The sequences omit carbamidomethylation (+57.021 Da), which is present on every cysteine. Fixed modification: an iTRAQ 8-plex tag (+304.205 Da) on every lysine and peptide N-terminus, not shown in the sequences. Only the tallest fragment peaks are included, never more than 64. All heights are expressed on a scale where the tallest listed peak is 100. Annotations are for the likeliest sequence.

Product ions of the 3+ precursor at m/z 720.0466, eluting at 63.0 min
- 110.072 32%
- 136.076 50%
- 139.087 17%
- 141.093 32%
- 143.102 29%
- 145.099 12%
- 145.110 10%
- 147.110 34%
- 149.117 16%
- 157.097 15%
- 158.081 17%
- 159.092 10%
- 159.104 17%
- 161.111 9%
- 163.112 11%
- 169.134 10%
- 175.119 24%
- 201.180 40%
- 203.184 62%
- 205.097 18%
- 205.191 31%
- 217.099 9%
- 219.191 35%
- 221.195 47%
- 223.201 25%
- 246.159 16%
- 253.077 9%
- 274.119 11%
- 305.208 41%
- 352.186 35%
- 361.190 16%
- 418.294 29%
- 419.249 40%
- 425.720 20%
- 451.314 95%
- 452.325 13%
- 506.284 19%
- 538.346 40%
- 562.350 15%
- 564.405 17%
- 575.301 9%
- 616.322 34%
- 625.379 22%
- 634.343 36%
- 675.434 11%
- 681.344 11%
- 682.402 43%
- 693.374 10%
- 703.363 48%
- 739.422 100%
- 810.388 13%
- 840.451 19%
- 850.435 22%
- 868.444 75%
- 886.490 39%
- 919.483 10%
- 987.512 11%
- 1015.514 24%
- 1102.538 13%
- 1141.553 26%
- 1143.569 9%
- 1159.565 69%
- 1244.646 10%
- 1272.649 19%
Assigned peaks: 451.31 y1, 538.35 y2, 625.38 y3, 682.40 y4, 739.42 y5, 886.49 y6, 419.25 b1, 506.28 b2, 634.34 b3, 868.44 b5, 1015.51 b6, 1102.54 b7, 1159.57 b8, 1272.65 b9, 703.36 b4-H2O, 850.44 b5-H2O, 1141.55 b8-H2O, 840.45 a5, 987.51 a6, 1244.65 a9, 205.10 int. FG
Sequence: NSQSFFSGLFGGSSK
Confidence: 99%
Next best: nothing close
Modified residues: only the fixed ones
Calculated monoisotopic mass: 2157.1316 Da
Explained intensity: 46%
Bonds covered: 13 of 14
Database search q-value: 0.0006
Observed mass: 2157.118 Da
Order not shown by the fragments: S4-F5

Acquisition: The biological material was derived from Sus scrofa domesticus. Sample conditions: run type: fraction series; strain: Duroc x Landrace x Large White crossbred; material: longissimus dorsi skeletal muscle; multiplexed diets: control (1.31% lysine), lysine deficiency (0.83% lysine), lysine rescue, pooled reference; fraction: 14. The digestion used trypsin. The measurements used Orbitrap Fusion as the mass spectrometer and HCD for fragmentation.